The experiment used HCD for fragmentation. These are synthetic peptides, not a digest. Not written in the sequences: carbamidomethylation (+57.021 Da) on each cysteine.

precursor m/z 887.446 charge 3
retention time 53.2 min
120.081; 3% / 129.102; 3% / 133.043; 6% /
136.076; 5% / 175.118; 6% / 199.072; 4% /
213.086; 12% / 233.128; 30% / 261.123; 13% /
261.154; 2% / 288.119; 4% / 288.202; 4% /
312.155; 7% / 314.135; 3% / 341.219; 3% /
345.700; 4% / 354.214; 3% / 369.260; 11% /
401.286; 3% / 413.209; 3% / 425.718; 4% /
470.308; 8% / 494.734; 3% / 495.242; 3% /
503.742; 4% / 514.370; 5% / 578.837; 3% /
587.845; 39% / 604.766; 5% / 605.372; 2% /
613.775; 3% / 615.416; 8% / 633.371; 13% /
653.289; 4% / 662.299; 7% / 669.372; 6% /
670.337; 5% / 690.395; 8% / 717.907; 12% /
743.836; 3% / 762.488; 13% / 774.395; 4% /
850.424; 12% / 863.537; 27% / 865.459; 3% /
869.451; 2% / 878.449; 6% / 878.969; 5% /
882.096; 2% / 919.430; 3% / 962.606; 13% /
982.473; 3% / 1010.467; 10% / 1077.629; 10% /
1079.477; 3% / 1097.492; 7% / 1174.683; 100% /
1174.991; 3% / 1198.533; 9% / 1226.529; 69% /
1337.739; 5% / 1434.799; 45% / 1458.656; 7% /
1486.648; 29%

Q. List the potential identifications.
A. RVLTYGCCSEPYPDVTFTLLLR (confident, 99%)

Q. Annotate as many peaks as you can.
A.
- b2-NH3++, 120.081
- Imm-C(cam), 133.043
- Imm-Y, 136.076
- y1, 175.118
- internal PD, 213.086
- internal PY-CO, 233.128
- internal PY, 261.123
- y2, 288.202
- internal PDV, 312.155
- internal SEP, 314.135
- b6++, 345.700
- b3, 369.260
- y3, 401.286
- b7++, 425.718
- b4, 470.308
- y4, 514.370
- y10-H2O++, 578.837
- y10++, 587.845
- b10-H2O++, 604.766
- b10++, 613.775
- y5, 615.416
- b5, 633.371
- b11-H2O++, 653.289
- b11++, 662.299
- y11++, 669.372
- b6, 690.395
- y12++, 717.907
- b12++, 743.836
- y6, 762.488
- b7, 850.424
- y7, 863.537
- y8, 962.606
- b8, 1010.467
- y9, 1077.629
- b9-H2O, 1079.477
- b9, 1097.492
- y10, 1174.683
- a10, 1198.533
- b10, 1226.529
- y11, 1337.739
- y12, 1434.799
- a12, 1458.656
- b12, 1486.648

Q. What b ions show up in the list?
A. b3, b4, b5, b6, b7, b8, b9, b10, b11 and b12.